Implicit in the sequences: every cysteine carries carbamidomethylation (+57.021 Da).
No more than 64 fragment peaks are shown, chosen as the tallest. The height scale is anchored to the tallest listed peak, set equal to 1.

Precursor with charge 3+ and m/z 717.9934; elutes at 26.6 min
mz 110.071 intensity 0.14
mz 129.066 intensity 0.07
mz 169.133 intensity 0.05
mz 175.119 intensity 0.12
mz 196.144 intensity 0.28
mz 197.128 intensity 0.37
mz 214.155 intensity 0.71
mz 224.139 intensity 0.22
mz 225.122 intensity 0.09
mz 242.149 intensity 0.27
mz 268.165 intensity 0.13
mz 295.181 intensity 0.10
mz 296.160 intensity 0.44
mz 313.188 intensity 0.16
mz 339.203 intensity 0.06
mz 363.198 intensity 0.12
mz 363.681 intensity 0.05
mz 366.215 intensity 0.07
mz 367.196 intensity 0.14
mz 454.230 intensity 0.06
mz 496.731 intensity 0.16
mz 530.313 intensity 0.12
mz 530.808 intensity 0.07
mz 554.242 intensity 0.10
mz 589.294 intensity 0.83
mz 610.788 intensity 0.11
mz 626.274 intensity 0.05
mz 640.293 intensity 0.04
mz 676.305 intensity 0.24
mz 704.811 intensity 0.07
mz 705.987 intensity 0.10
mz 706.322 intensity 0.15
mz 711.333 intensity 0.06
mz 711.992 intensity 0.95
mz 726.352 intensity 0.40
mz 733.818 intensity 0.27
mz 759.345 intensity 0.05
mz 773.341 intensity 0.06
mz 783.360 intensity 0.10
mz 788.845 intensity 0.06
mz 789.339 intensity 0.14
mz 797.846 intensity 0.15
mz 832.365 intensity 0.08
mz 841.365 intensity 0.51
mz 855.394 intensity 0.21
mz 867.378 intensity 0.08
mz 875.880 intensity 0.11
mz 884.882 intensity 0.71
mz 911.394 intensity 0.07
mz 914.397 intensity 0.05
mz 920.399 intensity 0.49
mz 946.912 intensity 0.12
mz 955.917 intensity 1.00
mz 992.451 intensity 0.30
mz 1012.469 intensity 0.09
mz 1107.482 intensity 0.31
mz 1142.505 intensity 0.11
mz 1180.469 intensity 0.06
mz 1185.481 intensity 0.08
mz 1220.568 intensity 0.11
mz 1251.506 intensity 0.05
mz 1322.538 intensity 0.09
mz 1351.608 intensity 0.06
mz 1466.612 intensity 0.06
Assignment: QLAASSQDMIDHEHPESTR (prob. 0.99)
Mods: none
Formula: C87H138N28O34S
Calculated monoisotopic mass: 2150.9651 Da
Share of listed intensity explained: 85%
Neutral mass: 2150.958 Da
Identified fragments:
110.071: Imm-H
175.119: y1
214.155: a2
224.139: b2-H2O
225.122: b2-NH3
242.149: b2
295.181: b3-H2O
296.160: b3-NH3
313.188: b3
363.198: y3
363.681: y6++
366.215: b4-H2O
367.196: b4-NH3
454.230: b5-NH3
496.731: y8++
554.242: y9++
589.294: y5
610.788: y10++
640.293: b12-H2O++
676.305: y11++
704.811: b13-H2O++
711.992: parent-H2O+++
726.352: y6
733.818: y12++
773.341: b14-H2O++
783.360: b8-H2O
788.845: y13-H2O++
789.339: y13-NH3++
797.846: y13++
832.365: y14-H2O++
841.365: y14++
855.394: y7
875.880: y15-H2O++
884.882: y15++
911.394: y16-H2O++
914.397: b9-H2O
920.399: y16++
946.912: y17-H2O++
955.917: y17++
992.451: y8
1012.469: y18++
1107.482: y9
1142.505: b11-H2O
1220.568: y10
1351.608: y11

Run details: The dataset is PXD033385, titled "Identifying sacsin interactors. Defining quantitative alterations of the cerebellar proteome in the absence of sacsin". The study covers Homo sapiens and Mus musculus. Recorded for this sample: strain: C57BL/6; material: cerebellum; genotype: Sacs knockout; extract: whole tissue lysate (8 M urea); method: Orbitrap Exploris 480. Enzymatic digestion was performed using trypsin. Ion dissociation was performed by HCD.